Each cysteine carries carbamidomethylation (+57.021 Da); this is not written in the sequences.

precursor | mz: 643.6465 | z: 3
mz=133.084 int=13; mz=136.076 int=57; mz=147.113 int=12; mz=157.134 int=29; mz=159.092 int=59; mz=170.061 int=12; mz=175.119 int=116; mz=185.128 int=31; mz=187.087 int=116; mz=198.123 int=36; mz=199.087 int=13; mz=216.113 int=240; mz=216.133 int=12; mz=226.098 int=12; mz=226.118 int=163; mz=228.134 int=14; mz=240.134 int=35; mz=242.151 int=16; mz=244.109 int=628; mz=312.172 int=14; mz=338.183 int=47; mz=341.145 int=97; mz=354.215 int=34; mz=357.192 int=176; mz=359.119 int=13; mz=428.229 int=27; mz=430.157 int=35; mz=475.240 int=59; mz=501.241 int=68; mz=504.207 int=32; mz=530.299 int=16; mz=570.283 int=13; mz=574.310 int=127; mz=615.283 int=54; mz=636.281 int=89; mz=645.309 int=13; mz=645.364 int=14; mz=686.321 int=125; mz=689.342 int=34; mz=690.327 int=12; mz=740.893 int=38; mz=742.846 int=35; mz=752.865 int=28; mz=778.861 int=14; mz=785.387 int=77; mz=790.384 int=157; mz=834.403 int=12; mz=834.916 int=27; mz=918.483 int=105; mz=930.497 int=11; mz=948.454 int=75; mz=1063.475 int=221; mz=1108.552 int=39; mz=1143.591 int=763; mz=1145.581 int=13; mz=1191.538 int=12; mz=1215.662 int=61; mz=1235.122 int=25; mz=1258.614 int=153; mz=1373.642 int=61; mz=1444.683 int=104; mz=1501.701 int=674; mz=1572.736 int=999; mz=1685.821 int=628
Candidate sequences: {"GWLAGADDPQKTDVHYR": "99%"}
Molecular formula: C85H125N25O27
Theoretical neutral mass: 1927.9177 Da
Share of listed intensity explained: 81%
Bond coverage: 14 of 16
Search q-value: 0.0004
Observed mass: 1927.918 Da
Peak annotations:
mz,ion
136.076,immonium Y
157.134,internal LA-CO
159.092,immonium W
175.119,y1
185.128,internal LA
198.123,internal PQ-CO
216.113,a2
226.098,b2-H2O
226.118,internal PQ
242.151,internal LAG
244.109,b2
338.183,y2
341.145,internal DPQ
354.215,internal PQK
357.192,b3
359.119,internal GADD
428.229,b4
475.240,y3
570.283,b11++
574.310,y4
689.342,y5
742.846,y13-NH3++
790.384,y6
834.403,y15-H2O++
918.483,y7
1143.591,y9
1258.614,y10
1373.642,y11
1444.683,y12
1501.701,y13
1572.736,y14
1685.821,y15

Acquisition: The sample comes from Nematostella vectensis. Digestion enzyme: trypsin. Instrument of acquisition: Q Exactive. The peak lists were processed by MaxQuant, which moves fragments of known charge to their 1+ m/z.